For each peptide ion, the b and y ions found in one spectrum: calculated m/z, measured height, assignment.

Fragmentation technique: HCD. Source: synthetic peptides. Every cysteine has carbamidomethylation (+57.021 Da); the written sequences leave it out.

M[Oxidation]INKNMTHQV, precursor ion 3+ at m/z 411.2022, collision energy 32
118.086 100 y1
246.145 19 y2
383.204 26 y3
425.202 16 b7 2+
429.219 11 y7 2+
484.251 34 y4
617.308 10 b5
729.335 13 y6
849.396 24 b7

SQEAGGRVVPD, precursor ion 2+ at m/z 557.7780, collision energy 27
134.045 1 y1
216.098 34 b2
231.098 100 y2
330.166 2 y3
343.664 1 b7 2+
345.140 11 b3
393.199 5 b8 2+
416.178 3 b4
429.234 2 y4
442.733 4 b9 2+
450.233 1 y9 2+
473.199 1 b5
491.259 2 b10 2+
514.262 1 y10 2+
530.221 1 b6
585.336 1 y5
642.357 2 y6
686.322 1 b7
699.378 13 y7
770.416 15 y8
785.390 4 b8
884.458 47 b9
899.458 25 y9

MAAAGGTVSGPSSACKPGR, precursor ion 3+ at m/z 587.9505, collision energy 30
175.119 2 y1
203.085 51 b2
274.122 55 b3
329.193 26 y3
345.159 8 b4
457.288 2 y4
480.240 11 y9 2+
508.751 20 y10 2+
552.267 53 y11 2+
601.801 25 y12 2+
617.319 7 y5
652.325 12 y13 2+
680.836 25 y14 2+
688.356 7 y6
709.346 100 y15 2+
744.865 59 y16 2+
775.388 8 y7
780.383 76 y17 2+
815.902 33 y18 2+
862.420 3 y8
959.473 18 y9
1016.494 23 y10
1103.526 37 y11
1202.595 4 y12

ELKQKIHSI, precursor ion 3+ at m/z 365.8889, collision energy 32
110.071 100 imm H
132.102 98 y1
219.134 69 y2
356.193 52 y3
427.266 22 y7 2+
439.266 17 b7 2+
469.277 18 y4
482.782 27 b8 2+
483.808 6 y8 2+
597.372 16 y5
725.430 10 y6

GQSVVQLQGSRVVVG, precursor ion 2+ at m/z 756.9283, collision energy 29
175.108 20 y2
186.087 43 b2
273.119 30 b3
274.176 4 y3
372.188 20 b4
471.256 11 b5
529.346 9 y5
570.810 33 b11 2+
599.315 6 b6
616.378 10 y6
620.344 23 b12 2+
669.878 18 b13 2+
673.399 57 y7
712.399 13 b7
719.412 7 b14 2+
801.458 68 y8
914.542 61 y9
1042.600 100 y10
1140.612 10 b11
1141.669 86 y11
1239.680 17 b12
1240.737 17 y12
1327.769 20 y13
1338.749 15 b13

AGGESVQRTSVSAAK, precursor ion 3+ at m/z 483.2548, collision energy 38
129.066 74 b2
147.113 100 y1
186.087 25 b3
218.150 76 y2
289.187 27 y3
315.130 3 b4
376.219 41 y4
410.238 7 y8 2+
474.267 24 y9 2+
475.287 8 y5
523.801 19 y10 2+
562.320 8 y6
567.317 77 y11 2+
631.839 14 y12 2+
660.349 41 y13 2+
663.367 9 y7
688.860 67 y14 2+
785.390 2 b8
819.468 5 y8
947.527 11 y9
1072.538 3 b11
1133.627 7 y11
1159.570 17 b12
1230.607 17 b13

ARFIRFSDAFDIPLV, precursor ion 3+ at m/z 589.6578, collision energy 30
118.086 4 y1
228.146 1 b2
231.170 2 y2
328.223 12 y3
439.753 1 b7 2+
441.307 1 y4
497.267 4 b8 2+
532.785 1 b9 2+
606.320 2 b10 2+
663.833 100 b11 2+
720.375 61 b12 2+
768.902 3 b13 2+
825.444 10 b14 2+

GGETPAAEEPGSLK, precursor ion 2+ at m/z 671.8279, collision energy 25
115.050 4 b2
147.113 1 y1
244.093 12 b3
260.197 1 y2
345.140 29 b4
347.229 1 y3
404.250 1 y4
442.193 2 b5
499.761 100 y10 2+
501.303 15 y5
513.230 3 b6
550.285 24 y11 2+
584.267 4 b7
614.806 1 y12 2+
630.346 6 y6
643.317 1 y13 2+
713.310 2 b8
759.388 10 y7
830.425 11 y8
842.353 3 b9
901.463 8 y9
939.405 1 b10
996.427 1 b11
998.515 78 y10
1083.459 1 b12
1099.563 3 y11
1196.543 1 b13

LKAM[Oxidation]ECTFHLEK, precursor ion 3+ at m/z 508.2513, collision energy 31
147.113 82 y1
242.186 33 b2
263.653 16 y4 2+
276.155 18 y2
337.187 10 y5 2+
389.239 19 y3
526.298 39 y4
532.247 26 y8 2+
567.757 19 b9 2+
589.301 23 b5
605.765 37 y9 2+
641.284 100 y10 2+
673.367 40 y5
688.820 15 b11 2+
774.414 38 y6
934.445 20 y7
1063.488 41 y8

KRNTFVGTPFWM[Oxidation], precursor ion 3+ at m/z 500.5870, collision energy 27
166.053 100 y1
285.203 1 b2
324.185 4 b5 2+
352.133 44 y2
373.719 6 b6 2+
402.230 1 b7 2+
452.754 11 b8 2+
499.201 1 y3
500.294 2 b4
501.280 15 b9 2+
574.814 55 b10 2+
596.254 7 y4
647.362 4 b5
667.854 34 b11 2+
746.431 6 b6
754.323 1 y6
803.452 2 b7
853.391 1 y7
904.500 10 b8
1001.553 1 b9
1148.621 10 b10

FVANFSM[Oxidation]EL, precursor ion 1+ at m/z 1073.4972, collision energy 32
247.144 100 b2
261.145 12 y2
318.181 49 b3
408.180 82 y3
432.224 88 b4
495.212 56 y4
579.293 76 b5
642.280 30 y5
666.325 14 b6
756.323 15 y6
813.360 9 b7
827.360 9 y7
942.403 8 b8